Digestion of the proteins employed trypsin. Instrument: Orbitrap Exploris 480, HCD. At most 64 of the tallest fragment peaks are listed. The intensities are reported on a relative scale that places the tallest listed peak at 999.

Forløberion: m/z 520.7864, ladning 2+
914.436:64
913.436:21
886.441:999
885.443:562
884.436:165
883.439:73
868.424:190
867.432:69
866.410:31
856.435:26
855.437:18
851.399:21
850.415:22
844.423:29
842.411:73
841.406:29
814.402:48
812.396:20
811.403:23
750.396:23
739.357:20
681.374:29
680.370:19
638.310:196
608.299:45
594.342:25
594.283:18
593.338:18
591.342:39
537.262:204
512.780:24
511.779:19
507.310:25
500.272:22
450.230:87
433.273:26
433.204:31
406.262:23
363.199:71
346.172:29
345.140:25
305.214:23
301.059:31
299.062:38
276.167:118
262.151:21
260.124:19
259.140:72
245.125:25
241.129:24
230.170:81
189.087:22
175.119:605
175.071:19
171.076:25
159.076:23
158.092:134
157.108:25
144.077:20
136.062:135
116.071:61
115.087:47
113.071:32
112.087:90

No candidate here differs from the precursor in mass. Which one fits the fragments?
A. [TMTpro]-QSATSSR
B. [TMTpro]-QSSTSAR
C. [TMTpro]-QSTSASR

It's A: [TMTpro]-QSATSSR.

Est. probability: 85%
Assignments:
imm(R-NH3)	112.087
y1-H2O	157.108
y1-NH3	158.092
y1	175.119
y2-NH3	245.125
y2	262.151
tag ion	305.214
y4-NH3	433.204
b1	433.273
y4	450.230
prec-H2O++	511.779
b3	591.342
y6	608.299